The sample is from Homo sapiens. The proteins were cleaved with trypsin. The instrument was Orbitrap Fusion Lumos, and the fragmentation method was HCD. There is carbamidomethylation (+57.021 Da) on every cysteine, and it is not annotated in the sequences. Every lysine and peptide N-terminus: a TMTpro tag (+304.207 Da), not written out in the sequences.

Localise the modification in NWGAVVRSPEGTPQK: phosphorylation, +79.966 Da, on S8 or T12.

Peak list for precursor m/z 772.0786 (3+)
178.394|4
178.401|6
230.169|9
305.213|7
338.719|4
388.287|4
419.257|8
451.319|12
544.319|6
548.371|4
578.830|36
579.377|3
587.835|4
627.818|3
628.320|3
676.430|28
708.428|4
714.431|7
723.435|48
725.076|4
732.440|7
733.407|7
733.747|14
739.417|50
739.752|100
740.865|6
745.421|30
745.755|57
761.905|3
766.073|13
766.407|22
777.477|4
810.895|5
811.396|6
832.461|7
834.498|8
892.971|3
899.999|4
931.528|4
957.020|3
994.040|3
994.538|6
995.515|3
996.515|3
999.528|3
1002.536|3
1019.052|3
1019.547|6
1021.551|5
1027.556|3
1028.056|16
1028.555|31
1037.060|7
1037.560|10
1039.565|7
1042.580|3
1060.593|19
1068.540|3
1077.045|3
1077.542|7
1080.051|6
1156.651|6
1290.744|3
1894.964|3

The site is S8, and the peptide is written NWGAVVRS(ph)PEGTPQK. Ion(s) b10++ at 740.865, y5 at 834.498 and y7 at 1060.593: match for S8, no match for T12.

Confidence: 0.99
Peak labels:
739.752: precursor-H3PO4+++ 13C
739.417: precursor-H3PO4+++
578.830: b8-H3PO4++
676.430: y3
766.407: precursor-NH3+++
1060.593: y7
766.073: precursor-H2O+++
451.319: y1
419.257: b1
834.498: y5
832.461: b5
305.213: whole tag
1156.651: b8-H3PO4
811.396: b12-H2O++ 13C
740.865: b10++
544.319: b7++
810.895: b12-H2O++
931.528: b6
777.477: y4
338.719: y3++
628.320: b8++ 13C
1042.580: y7-H2O
627.818: b8++
579.377: y2